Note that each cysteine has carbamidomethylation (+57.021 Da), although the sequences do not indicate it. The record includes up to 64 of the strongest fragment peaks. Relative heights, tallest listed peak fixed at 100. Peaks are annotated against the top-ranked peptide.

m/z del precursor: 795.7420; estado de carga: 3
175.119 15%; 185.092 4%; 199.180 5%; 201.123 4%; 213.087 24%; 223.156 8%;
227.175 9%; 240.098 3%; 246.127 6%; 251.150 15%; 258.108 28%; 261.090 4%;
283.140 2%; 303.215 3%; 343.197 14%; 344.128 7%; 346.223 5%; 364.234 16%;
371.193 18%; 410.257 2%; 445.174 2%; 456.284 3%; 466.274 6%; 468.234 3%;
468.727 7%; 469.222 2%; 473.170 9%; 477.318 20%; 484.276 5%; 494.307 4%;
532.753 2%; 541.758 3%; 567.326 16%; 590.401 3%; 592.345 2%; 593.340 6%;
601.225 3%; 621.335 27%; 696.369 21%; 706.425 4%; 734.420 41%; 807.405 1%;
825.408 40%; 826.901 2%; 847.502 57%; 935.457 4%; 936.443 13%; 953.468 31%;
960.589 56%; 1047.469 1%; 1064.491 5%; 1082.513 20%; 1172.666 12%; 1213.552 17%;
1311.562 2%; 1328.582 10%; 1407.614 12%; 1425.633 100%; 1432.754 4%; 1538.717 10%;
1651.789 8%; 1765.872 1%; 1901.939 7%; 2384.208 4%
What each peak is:
175.119 y_1
185.092 internal PD-CO
199.180 internal II-CO
213.087 internal PD
223.156 internal IH-CO
227.175 internal II
240.098 b_3-H2O
251.150 internal IH
258.108 b_3
261.090 internal ME
303.215 y_2
343.197 a_4
344.128 internal PDM
364.234 internal IIH
371.193 b_4
456.284 a_5
466.274 y_3
468.234 y_7-H2O++
468.727 y_7-NH3++
473.170 internal PDME
477.318 internal IIHI
484.276 b_5
532.753 y_8-H2O++
541.758 y_8++
567.326 y_4
593.340 a_6
601.225 internal PDMEQ
621.335 b_6
696.369 y_5
706.425 a_7
734.420 b_7
807.405 y_6-H2O
825.408 y_6
847.502 b_8
935.457 y_7-H2O
936.443 y_7-NH3
953.468 y_7
960.589 b_9
1064.491 y_8-H2O
1082.513 y_8
1172.666 b_11
1213.552 y_9
1311.562 y_10-NH3
1328.582 y_10
1407.614 y_11-H2O
1425.633 y_11
1432.754 b_13
1538.717 y_12
1651.789 y_13
1901.939 y_15
Best hit: AADIIHILIPDMEQEETYKR (99%)
Chemical formula: C105H169N27O34S; Error: -0.2 ppm; From protein: Ketol-acid reductoisomerase (NADP(+)) (ilvC, A0A060HPS6); Position in protein: 74-93; Species: Nitrososphaera viennensis; Neutral mass: 2384.204 Da; Order not shown by the fragments: A1-D3

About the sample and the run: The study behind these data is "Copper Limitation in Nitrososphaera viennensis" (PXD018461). Organism of origin: Nitrososphaera viennensis EN76. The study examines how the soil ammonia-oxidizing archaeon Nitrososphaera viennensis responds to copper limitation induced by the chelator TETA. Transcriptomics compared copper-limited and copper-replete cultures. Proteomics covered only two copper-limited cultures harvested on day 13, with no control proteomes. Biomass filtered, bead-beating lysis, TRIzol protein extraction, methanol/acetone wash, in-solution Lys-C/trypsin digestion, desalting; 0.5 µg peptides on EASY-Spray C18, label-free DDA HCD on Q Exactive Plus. Digestion enzyme: trypsin. Note that the instrument was Q Exactive Plus. Charge deconvolution was applied to those fragments whose charge was readable.